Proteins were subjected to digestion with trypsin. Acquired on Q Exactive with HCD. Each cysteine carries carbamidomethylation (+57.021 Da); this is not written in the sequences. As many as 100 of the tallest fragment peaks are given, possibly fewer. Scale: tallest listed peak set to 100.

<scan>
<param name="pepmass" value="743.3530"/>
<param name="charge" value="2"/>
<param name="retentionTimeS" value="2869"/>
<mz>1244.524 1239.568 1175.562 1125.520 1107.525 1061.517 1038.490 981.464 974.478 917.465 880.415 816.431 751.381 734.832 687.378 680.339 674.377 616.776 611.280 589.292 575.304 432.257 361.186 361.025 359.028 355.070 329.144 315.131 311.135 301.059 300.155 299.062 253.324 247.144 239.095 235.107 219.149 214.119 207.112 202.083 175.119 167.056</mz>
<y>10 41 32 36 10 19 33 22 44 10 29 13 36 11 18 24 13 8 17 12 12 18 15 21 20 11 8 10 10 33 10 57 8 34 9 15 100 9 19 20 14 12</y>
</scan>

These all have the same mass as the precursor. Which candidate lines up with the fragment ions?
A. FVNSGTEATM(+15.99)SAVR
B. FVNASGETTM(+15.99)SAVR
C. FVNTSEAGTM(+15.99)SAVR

A, peptide FVNSGTEATM(+15.99)SAVR.

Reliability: firm
Labelled peaks: 175.12 -> y1 | 202.08 -> int NS | 214.12 -> int VN | 219.15 -> a2 | 247.14 -> b2 | 361.19 -> b3 | 432.26 -> y4 | 611.28 -> y12-H2O++ | 680.34 -> y6 | 687.38 -> y7-CH4SO | 751.38 -> y7 | 880.42 -> y8 | 917.47 -> y9-CH4SO | 981.46 -> y9 | 1038.49 -> y10 | 1061.52 -> y11-CH4SO | 1125.52 -> y11 | 1175.56 -> y12-CH4SO | 1239.57 -> y12